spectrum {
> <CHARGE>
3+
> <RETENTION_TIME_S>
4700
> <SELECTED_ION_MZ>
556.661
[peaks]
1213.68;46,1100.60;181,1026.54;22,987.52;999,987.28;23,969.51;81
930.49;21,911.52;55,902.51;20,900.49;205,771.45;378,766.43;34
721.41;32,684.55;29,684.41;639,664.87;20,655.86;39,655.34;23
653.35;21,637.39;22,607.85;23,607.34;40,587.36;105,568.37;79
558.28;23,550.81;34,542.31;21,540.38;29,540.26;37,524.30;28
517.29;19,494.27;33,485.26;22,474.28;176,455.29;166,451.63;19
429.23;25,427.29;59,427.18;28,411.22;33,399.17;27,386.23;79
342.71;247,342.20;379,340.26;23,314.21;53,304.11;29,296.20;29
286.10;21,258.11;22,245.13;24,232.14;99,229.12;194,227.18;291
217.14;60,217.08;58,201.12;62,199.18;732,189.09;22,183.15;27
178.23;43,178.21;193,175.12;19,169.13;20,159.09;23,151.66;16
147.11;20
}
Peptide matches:
1) IILDLISESPIK(gg)GR (prob. 99%)
Mods: a diglycine remnant of ubiquitin on K12
Monoisotopic mass: 1666.9618 Da
Intensity explained: 85%
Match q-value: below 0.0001
Protein: Heterogeneous nuclear ribonucleoprotein K (HNRNPK, P61978)
Position in protein: 208-221
Organism: Homo sapiens
Fragment assignments: y1 +R at 175.12; y2 +G at 232.14; y3 +K(gg) at 474.28; y4 +I at 587.36; y5 +P at 684.41; y5++ at 342.71; y6 +S at 771.45; y6++ at 386.23; y7 +E at 900.49; y8 +S at 987.52; y8++ at 494.27; y9 +I at 1100.60; y9++ at 550.81; y10 +L at 1213.68; y10++ at 607.34; y12++ +LD at 721.41; b2 +II at 227.18; b3 +L at 340.26; b4 +D at 455.29; b5 +L at 568.37; y8-H2O at 969.51; y8-H2O++ at 485.26; y11-H2O++ at 655.86; a2 at 199.18; a4 at 427.29; SE-CO internal at 189.09; IS internal at 201.12; SE internal at 217.08; LD internal at 229.12; SES-H2O internal at 286.10; LIS-H2O internal at 296.20; SES internal at 304.11; LIS internal at 314.21; ILD internal at 342.20; DLIS internal at 429.23

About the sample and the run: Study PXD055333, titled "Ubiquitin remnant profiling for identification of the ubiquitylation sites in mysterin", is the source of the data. The sample was sourced from Homo sapiens. Recorded for this sample: strain: HEK293T; material: cells; genotype: mysterin RING finger mutant (H4014N) overexpression; extract: K-ε-GG ubiquitin remnant peptide enrichment. The peptides come from proteins digested with trypsin. Instrument and fragmentation method: Orbitrap Fusion Lumos, HCD.